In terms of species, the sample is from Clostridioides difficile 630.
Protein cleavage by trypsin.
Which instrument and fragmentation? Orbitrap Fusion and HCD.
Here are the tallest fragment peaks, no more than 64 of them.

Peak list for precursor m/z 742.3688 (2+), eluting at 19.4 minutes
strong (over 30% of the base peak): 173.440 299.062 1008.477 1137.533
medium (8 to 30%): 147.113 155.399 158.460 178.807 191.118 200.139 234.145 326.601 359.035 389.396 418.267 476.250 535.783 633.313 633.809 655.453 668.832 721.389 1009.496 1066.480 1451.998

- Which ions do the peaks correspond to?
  {"147.11": "y1 +K", "234.15": "y2 +S", "418.27": "y4 +LA", "1008.48": "y10", "1137.53": "y11 +E", "633.31": "y12 2+ +K", "668.83": "y13 2+ +A", "476.25": "b4", "1066.48": "b10", "191.12": "a2"}

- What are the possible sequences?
  FAKESEATSDLASK
ID confidence: firm, 99%

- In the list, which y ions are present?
  y1, y2, y4, y10, y11, y12 and y13.

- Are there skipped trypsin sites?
  Number missed: 1, directly after K3.